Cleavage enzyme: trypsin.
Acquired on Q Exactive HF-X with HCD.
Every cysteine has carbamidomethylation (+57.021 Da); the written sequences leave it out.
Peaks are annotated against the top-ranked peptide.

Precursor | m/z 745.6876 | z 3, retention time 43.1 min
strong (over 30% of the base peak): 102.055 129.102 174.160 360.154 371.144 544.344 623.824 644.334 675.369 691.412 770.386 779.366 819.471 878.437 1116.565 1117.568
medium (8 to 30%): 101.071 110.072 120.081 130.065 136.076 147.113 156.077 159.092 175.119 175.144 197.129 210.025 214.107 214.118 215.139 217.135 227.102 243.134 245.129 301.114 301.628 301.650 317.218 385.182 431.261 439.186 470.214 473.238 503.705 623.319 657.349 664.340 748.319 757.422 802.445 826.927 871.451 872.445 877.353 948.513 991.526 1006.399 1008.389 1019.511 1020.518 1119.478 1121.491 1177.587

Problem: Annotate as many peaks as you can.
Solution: y1 = 175.119, y6 = 644.334, y7 = 757.422, y8 = 872.445, y9 = 1019.511, y10 = 1116.565, b6 = 748.319, b7 = 877.353, b7++ = 439.186, b8 = 1006.399, b8++ = 503.705, b9 = 1119.478, y4-NH3 = 473.238, PFD internal = 360.154, Imm-E = 102.055, Imm-H = 110.072, Imm-F = 120.081, y9 isotope = 1020.518, y10 isotope = 1117.568

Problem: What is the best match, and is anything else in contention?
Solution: MHHNDLEEIPFDLPGSVER
ID confidence: near certain, 99%
Next best: none

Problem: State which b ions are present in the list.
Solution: b6, b7, b8 and b9.

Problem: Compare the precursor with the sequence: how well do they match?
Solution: Using the theoretical m/z of 745.6881, one obtains an error of -0.7 ppm.

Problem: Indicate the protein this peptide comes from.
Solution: Osteomodulin (LOC108714577, A0A8J0V3M4), residues 146 to 164 (shared; other genes: 1).

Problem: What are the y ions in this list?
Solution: y1, y6, y7, y8, y9 and y10.